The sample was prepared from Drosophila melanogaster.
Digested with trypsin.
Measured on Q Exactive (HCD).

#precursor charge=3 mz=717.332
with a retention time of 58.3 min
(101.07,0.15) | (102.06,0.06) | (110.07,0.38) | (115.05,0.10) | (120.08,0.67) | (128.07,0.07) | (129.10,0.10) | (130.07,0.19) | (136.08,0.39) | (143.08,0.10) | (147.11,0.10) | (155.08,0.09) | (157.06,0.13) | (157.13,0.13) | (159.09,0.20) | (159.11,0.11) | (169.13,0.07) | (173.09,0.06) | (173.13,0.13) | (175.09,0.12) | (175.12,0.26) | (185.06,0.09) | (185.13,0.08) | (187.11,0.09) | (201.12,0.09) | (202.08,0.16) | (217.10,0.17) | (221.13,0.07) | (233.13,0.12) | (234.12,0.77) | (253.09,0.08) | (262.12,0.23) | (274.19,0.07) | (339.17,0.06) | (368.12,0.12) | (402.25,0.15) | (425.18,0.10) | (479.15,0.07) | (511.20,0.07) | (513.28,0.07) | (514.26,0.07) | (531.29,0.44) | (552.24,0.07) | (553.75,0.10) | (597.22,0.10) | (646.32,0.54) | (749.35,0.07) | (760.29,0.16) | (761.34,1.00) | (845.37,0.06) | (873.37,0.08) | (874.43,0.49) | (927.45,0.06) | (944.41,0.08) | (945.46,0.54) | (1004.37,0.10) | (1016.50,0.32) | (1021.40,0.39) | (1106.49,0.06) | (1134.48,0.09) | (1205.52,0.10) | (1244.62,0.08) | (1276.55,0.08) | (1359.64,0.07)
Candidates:
1) NFYTQHDDIAALDDEQVR	99%
PTMs: none | Matched intensity: 73% | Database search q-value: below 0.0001 | Protein match: ATP-dependent RNA helicase DDX42 (DmRH27, Q9VTC1) | Residues: 232-249
Assignments: 101.07 [imm. Q], 102.06 [imm. E], 110.07 [imm. H], 120.08 [imm. F], 136.08 [imm. Y], 143.08 [int(AA)], 157.13 [int(IA-28)], 175.12 [y1], 185.13 [int(IA)], 234.12 [a2], 253.09 [int(HD)], 262.12 [b2], 274.19 [y2], 368.12 [int(HDD)], 402.25 [y3], 425.18 [b3], 511.20 [b8^2], 513.28 [y4-18], 514.26 [y4-17], 531.29 [y4], 646.32 [y5], 761.34 [y6], 874.43 [y7], 927.45 [y8-18], 945.46 [y8], 1004.37 [b8-17], 1016.50 [y9], 1021.40 [b8], 1106.49 [a9], 1134.48 [b9], 1205.52 [b10], 1244.62 [y11], 1276.55 [b11], 1359.64 [y12]